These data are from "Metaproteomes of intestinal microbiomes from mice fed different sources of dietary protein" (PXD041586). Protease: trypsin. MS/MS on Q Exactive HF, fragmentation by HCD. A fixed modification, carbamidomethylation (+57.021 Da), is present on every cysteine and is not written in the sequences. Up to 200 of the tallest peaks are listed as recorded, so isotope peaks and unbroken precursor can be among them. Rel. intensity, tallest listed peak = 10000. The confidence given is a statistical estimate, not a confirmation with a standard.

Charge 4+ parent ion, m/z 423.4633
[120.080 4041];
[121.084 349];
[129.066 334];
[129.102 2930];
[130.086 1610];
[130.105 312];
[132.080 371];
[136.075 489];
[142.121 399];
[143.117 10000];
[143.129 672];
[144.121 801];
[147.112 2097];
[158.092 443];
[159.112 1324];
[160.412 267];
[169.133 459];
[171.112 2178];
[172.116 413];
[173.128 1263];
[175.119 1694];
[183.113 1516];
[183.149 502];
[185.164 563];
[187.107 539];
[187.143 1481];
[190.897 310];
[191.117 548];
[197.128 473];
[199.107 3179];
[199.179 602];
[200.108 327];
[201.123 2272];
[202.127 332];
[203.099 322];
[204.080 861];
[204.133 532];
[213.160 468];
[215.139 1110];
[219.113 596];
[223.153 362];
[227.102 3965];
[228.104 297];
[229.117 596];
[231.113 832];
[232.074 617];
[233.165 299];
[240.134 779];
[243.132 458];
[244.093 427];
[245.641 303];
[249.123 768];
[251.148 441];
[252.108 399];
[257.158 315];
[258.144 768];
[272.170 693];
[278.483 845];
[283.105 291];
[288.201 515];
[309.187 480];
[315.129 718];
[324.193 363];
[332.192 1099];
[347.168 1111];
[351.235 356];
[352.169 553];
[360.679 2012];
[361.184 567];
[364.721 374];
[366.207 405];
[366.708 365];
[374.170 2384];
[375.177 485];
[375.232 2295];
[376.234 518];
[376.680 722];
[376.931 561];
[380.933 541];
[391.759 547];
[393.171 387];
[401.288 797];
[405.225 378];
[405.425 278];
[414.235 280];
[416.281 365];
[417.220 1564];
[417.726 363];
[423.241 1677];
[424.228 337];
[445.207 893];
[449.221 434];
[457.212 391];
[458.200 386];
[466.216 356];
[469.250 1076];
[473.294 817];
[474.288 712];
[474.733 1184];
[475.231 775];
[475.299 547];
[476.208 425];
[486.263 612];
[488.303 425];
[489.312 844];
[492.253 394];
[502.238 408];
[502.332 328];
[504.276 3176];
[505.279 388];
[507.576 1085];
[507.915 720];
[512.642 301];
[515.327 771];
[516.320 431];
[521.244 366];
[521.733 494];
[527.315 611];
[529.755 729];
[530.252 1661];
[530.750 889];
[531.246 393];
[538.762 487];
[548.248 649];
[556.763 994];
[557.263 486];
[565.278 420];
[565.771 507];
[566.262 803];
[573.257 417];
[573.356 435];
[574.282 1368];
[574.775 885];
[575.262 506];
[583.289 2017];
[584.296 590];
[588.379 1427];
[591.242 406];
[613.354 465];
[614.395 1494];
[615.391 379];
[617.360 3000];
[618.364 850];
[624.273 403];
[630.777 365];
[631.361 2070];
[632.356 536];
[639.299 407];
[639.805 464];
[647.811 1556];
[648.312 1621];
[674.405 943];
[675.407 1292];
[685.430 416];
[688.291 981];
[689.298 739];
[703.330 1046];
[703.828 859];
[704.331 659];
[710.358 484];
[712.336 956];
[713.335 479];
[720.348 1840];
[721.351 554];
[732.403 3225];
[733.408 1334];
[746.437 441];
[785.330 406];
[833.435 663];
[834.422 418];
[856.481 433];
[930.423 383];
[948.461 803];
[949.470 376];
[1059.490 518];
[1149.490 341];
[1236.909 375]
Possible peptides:
1. GLPEFAQDLHNHGQK [very high]
Modifications: none
Chemical formula: C74H111N23O23
Theoretical neutral mass: 1689.8223 Da
Matched intensity: 43%
Bonds covered: 12 of 14
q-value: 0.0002
Neutral mass: 1689.824 Da
Order not shown by the fragments: G1-L2, G13-Q14
Peaks accounted for: {"120.080": "Imm-F", "121.084": "Imm-F isotope", "129.102": "y1-H2O", "130.086": "y1-NH3", "130.105": "y1-H2O isotope", "143.117": "a2", "144.121": "a2 isotope", "147.112": "y1", "171.112": "b2", "172.116": "b2 isotope", "257.158": "y2-H2O", "258.144": "y2-NH3", "278.483": "y7 3+", "315.129": "int. AQD", "332.192": "y3", "347.168": "int. FAQ", "352.169": "y6-NH3 2+", "360.679": "y6 2+", "361.184": "y6 2+ isotope", "374.170": "int. PEF", "375.177": "int. PEF isotope", "380.933": "y13 4+", "417.220": "y7 2+", "417.726": "y7 2+ isotope", "445.207": "int. PEFA", "466.216": "y8-NH3 2+", "469.250": "y4", "474.733": "y8 2+", "475.231": "y8 2+ isotope", "476.208": "int. EFAQ", "507.576": "y13 3+", "507.915": "y13 3+ isotope", "529.755": "y9-H2O 2+", "530.252": "y9-NH3 2+", "530.750": "y9-NH3 2+ isotope", "531.246": "y9-NH3 2+ 2nd isotope", "538.762": "y9 2+", "565.278": "y10-H2O 2+", "565.771": "y10-NH3 2+", "566.262": "y5-NH3", "574.282": "y10 2+", "583.289": "y5", "584.296": "y5 isotope", "639.299": "y11-NH3 2+", "639.805": "y11-NH3 2+ isotope", "647.811": "y11 2+", "648.312": "y11 2+ isotope", "688.291": "int. PEFAQD", "689.298": "int. PEFAQD isotope", "703.330": "y6-NH3", "704.331": "y6-NH3 isotope", "712.336": "y12 2+", "720.348": "y6", "721.351": "y6 isotope", "833.435": "y7", "948.461": "y8", "949.470": "y8 isotope", "1059.490": "y9-NH3"}